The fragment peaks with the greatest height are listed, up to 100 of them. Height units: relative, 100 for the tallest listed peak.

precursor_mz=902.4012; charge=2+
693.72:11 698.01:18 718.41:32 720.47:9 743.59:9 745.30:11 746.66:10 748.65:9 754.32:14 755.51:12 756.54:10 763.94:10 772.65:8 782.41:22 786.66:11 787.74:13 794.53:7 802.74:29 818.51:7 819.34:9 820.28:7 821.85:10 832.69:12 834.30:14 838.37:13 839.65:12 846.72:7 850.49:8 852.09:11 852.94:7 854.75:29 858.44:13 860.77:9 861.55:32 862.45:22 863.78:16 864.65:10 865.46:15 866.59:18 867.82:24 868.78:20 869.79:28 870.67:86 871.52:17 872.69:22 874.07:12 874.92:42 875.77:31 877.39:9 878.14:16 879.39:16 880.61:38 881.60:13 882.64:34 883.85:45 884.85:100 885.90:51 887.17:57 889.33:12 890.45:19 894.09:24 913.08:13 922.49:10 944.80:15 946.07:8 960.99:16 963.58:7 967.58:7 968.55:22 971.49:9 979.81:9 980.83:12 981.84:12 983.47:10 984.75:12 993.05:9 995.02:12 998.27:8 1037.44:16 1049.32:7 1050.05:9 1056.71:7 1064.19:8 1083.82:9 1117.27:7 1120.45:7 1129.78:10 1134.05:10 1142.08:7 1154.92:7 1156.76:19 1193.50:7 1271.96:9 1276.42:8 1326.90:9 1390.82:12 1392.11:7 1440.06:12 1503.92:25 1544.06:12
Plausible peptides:
#1 HYLSM(+15.99)TSGGVGAYSDSR (confidence 90%)
Chemical formula: C75H114N22O28S
Precursor error: -0.8 ppm
Intensity explained: 8%
Bond coverage: 6 of 16
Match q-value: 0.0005
Source protein: Aminotransferase class I/classII large domain-containing protein (SELMODRAFT_145611, D8RBH6)
Location: 91-107
Measured neutral mass: 1802.788 Da
What each peak is: 854.75: y8 | 968.55: y10 | 1156.76: y12 | 1390.82: y14 | 1503.92: y15 | 834.30: y16^2 | 818.51: b7-18

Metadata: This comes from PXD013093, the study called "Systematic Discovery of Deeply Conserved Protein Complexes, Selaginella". The sample under study is from Selaginella moellendorffii. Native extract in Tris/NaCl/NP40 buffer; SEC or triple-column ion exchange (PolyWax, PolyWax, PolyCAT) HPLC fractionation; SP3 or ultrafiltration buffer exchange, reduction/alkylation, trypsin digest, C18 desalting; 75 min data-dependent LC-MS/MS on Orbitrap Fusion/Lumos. Sample details: run type: fraction series; material: green tissue; extract: native protein extract, size exclusion chromatography; fraction: SEC fraction 05. Digestion of the proteins employed trypsin. These spectra were measured on Orbitrap Fusion Lumos. Expect fragment mass errors of up to 0.5 m/z.